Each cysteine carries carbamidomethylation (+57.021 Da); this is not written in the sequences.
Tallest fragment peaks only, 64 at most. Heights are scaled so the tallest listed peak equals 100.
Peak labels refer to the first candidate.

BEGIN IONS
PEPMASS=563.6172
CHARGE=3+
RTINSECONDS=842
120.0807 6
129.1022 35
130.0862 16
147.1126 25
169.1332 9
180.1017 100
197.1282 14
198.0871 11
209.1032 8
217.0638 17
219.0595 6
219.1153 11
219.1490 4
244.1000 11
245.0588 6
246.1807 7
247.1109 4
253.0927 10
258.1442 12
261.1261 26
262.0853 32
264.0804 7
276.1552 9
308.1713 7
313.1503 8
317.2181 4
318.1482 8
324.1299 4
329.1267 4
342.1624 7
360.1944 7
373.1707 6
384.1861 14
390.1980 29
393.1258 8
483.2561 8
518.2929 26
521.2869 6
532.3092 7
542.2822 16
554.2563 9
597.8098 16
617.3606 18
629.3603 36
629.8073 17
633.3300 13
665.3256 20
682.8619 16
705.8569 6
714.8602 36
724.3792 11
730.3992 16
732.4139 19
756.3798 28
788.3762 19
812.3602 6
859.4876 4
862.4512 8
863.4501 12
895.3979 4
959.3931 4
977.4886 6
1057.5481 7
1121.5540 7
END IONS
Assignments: 147.1126 -> y1 +K; 276.1552 -> y2 +E; 390.1980 -> y3 +N; 518.2929 -> y4 +K; 617.3606 -> y5 +V; 859.4876 -> y7 +EL; 1121.5540 -> y9 +DM(+15.99); 629.8073 -> y10 2+ +H; 665.3256 -> y11 2+ +A; 714.8602 -> y12 2+ +V; 788.3762 -> y13 2+ +M(+15.99); 261.1261 -> b2 +IM(+15.99); 360.1944 -> b3 +V; 342.1624 -> b6 2+ +AHD; 959.3931 -> b8 +M(+15.99)E; 129.1022 -> y1-H2O; 130.0862 -> y1-NH3; 258.1442 -> y2-H2O; 373.1707 -> y3-NH3; 1057.5481 -> y9-CH4SO; 597.8098 -> y10-CH4SO 2+; 633.3300 -> y11-CH4SO 2+; 682.8619 -> y12-CH4SO 2+; 705.8569 -> y12-H2O 2+; 756.3798 -> y13-CH4SO 2+; 197.1282 -> b2-CH4SO; 895.3979 -> b8-CH4SO; 542.2822 -> prec-CH4SO 3+; 308.1713 -> int VAH; 318.1482 -> int M(+15.99)VA; 324.1299 -> int AHD
Possible sequences:
1. IM(+15.99)VAHDM(+15.99)ELVKNEK | high, 99%
Mods: oxidation on M2 and oxidation on M7 | Molecular formula: C71H121N19O24S2 | Monoisotopic mass: 1687.8273 Da | Precursor mass error: +1.4 ppm | Intensity explained: 51% | Bond coverage: 13 of 13 | Source protein: GDP-mannose 4,6-dehydratase (gmd, C7G787) | Location: 331-344 | Taxon: Roseburia intestinalis | Observed mass: 1687.830 Da | Residues whose order the peaks leave open: none

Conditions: Sample organism: Roseburia intestinalis L1-82. The study asks how the gut Firmicute Roseburia intestinalis degrades dietary β-mannans. Cultures grown on YCFA with glucose or acetylated galactoglucomannan (AcGGM) as sole carbon source were compared by label-free proteomics of gel-fractionated proteins. Conditions of this sample: strain: L1-82; genome: PRJNA30005; medium: YCFA with 0.5% glucose; time: mid-exponential phase. Proteins were digested with trypsin. Measured on Q Exactive (HCD).